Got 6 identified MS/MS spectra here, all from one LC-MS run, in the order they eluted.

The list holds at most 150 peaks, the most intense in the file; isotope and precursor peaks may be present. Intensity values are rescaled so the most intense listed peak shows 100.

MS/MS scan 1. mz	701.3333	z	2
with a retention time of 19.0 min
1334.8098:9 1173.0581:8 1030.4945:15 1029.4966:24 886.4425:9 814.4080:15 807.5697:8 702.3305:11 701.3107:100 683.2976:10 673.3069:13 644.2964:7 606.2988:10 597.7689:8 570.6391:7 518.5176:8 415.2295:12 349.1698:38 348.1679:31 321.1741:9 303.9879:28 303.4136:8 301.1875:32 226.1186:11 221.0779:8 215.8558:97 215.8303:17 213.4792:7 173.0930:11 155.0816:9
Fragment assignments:
301.1875	y(3) +PGK
415.2295	y(4) +N
814.4080	y(8)
1029.4966	y(11) +GSA
173.0930	b(2) +AT
155.0816	b(2)-H2O
226.1186	b(3)-H2O
1030.4945	y(11) 13C
Candidates:
- ATAEGSAGNVENPGK | fairly confident, 90%
Organism: Bos taurus
Observed mass: 1400.652 Da

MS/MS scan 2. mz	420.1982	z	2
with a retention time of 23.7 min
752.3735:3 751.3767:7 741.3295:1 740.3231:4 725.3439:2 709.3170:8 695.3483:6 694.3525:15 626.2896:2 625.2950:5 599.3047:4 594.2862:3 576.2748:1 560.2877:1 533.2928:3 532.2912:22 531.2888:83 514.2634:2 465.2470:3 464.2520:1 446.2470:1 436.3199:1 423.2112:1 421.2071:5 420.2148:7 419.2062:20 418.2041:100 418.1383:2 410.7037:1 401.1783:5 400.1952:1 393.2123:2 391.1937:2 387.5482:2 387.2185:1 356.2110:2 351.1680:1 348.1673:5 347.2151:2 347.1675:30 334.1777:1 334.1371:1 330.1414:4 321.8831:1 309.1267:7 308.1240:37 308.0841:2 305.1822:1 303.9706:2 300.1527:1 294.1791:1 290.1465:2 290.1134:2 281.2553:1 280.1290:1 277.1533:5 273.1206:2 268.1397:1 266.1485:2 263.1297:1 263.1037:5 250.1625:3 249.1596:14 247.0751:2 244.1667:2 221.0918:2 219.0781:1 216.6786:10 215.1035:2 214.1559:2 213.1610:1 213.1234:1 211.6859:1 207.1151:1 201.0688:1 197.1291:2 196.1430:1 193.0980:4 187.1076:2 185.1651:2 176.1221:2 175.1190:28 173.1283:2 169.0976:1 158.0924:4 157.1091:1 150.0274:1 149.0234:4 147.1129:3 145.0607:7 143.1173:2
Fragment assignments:
175.1190	y(1) +R
290.1465	y(2) +D
391.1937	y(3) +T
625.2950	y(5) +SF
740.3231	y(6) +D
215.1035	b(2) +VD
157.1091	y(1)-H2O
158.0924	y(1)-NH3
273.1206	y(2)-NH3
187.1076	a(2)
176.1221	y(1) 13C
741.3295	y(6) 13C
Candidates:
- VDSFTDR | fairly confident, 90%
Organism: Bos taurus
Observed mass: 838.382 Da

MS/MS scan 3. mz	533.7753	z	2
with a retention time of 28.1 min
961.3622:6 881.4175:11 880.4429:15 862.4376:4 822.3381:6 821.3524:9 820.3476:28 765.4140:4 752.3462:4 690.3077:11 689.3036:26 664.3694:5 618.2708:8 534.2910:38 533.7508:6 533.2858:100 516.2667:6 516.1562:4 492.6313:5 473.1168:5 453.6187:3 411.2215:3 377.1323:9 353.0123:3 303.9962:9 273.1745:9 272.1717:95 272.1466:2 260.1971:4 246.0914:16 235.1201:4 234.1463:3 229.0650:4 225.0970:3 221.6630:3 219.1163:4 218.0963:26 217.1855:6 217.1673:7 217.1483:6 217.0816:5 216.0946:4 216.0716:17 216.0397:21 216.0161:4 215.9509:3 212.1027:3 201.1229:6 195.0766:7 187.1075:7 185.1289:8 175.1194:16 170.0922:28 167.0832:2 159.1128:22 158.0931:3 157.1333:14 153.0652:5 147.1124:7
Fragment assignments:
147.1124	y(1) +K
411.2215	y(3) +YT
664.3694	y(6) +GPV
765.4140	y(7) +T
880.4429	y(8) +D
187.1075	b(2) +SV
862.4376	y(8)-H2O
159.1128	a(2)
Candidates:
- SVDTGPVYTK | fairly confident, 90%
Organism: Bos taurus
Observed mass: 1065.536 Da

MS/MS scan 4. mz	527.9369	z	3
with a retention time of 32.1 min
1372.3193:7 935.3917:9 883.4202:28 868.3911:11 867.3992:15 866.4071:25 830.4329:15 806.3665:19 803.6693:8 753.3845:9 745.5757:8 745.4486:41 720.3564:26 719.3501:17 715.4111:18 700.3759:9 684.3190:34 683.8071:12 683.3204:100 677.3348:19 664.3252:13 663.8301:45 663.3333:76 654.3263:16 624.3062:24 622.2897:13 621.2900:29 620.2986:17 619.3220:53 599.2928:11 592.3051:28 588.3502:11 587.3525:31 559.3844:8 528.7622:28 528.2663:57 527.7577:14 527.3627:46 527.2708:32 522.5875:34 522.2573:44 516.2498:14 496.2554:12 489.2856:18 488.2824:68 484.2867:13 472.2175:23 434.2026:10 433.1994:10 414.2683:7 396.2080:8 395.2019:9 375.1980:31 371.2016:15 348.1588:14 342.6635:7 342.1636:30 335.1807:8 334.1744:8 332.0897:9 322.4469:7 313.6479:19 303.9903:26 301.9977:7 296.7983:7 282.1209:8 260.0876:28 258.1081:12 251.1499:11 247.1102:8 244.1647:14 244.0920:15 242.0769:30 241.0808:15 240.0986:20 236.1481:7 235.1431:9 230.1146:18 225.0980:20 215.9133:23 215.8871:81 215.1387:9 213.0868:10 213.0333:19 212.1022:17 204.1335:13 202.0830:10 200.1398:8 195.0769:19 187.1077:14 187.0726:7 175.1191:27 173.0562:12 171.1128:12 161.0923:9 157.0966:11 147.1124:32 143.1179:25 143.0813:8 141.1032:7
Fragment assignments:
175.1191	y(1) +R
375.1980	y(3) +AE
488.2824	y(4) +I
587.3525	y(5) +V
715.4111	y(6) +Q
830.4329	y(7) +D
225.0980	b(2) +SH
282.1209	b(3) +G
395.2019	b(4) +L
496.2554	b(5) +T
624.3062	b(6) +Q
867.3992	b(8) +QD
522.2573	precursor-NH3 3+
489.2856	y(4) 13C
522.5875	precursor-NH3 3+ 13C
588.3502	y(5) 13C
Candidates:
- SHGLTQQDQVIAER | confident, 99%
Organism: Bos taurus
Observed mass: 1580.789 Da

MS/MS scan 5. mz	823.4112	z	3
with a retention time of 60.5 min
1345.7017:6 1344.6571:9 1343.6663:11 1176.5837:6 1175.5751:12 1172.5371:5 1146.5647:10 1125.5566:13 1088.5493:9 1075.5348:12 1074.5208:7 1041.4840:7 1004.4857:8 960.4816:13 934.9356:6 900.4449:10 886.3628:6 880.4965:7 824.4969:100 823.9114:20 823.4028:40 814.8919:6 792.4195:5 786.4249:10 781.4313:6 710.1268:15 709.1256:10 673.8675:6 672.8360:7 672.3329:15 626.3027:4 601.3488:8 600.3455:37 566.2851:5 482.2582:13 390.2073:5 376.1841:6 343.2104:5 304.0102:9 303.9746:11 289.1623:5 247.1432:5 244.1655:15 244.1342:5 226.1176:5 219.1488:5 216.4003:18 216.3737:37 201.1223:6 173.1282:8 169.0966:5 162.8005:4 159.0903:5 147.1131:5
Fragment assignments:
289.1623	y(3) +GGR
390.2073	y(4) +T
600.3455	y(6) +PI
786.4249	y(7) +W
960.4816	y(9) +SS
1088.5493	y(11) +GA
1175.5751	y(12) +S
1343.6663	y(14) +PA
672.3329	y(14) 2+
900.4449	b(9)
1125.5566	b(11) +PQ
159.0903	W immonium
601.3488	y(6) 13C
672.8360	y(14) 2+ 13C
1176.5837	y(12) 13C
Candidates:
- IVSAGEQQSPQPASGASSWPITGGR | fairly confident, 90%
Organism: Bos taurus
Observed mass: 2467.212 Da

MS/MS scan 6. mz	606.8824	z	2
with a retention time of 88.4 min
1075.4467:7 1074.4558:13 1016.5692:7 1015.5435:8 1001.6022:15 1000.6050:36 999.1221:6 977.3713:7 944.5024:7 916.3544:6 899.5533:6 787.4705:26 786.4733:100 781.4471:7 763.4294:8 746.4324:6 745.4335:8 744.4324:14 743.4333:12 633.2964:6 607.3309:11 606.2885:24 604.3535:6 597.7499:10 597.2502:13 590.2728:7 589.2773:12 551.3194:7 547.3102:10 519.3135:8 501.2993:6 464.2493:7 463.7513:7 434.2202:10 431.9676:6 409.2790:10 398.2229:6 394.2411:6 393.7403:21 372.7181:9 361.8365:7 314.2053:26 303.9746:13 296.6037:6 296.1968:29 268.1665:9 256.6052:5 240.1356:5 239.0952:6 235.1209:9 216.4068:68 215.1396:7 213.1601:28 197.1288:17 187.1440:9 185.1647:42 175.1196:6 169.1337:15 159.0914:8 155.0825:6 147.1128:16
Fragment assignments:
147.1128	y(1) +K
519.3135	y(5)
786.4733	y(8) +PGI
393.7403	y(8) 2+
899.5533	y(9) +L
1000.6050	y(10) +T
213.1601	b(2) +LV
314.2053	b(3) +T
501.2993	y(5)-H2O
296.1968	b(3)-H2O
409.2790	b(4)-H2O
185.1647	a(2)
155.0825	internal PG
187.1440	internal TL-CO
197.1288	internal TL-H2O
215.1396	internal TL
268.1665	internal LPG
394.2411	y(8) 2+ 13C
787.4705	y(8) 13C
1001.6022	y(10) 13C
Candidates:
- LVTLPGITSLAK | fairly confident, 90%
Organism: Bos taurus
Observed mass: 1211.750 Da

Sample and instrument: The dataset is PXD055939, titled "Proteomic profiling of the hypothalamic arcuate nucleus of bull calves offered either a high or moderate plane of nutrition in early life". In terms of species, the sample is from Bos taurus. Sample conditions: material: hypothalamic arcuate nucleus. For digestion, trypsin was used. MS/MS on Q Exactive HF, fragmentation by HCD.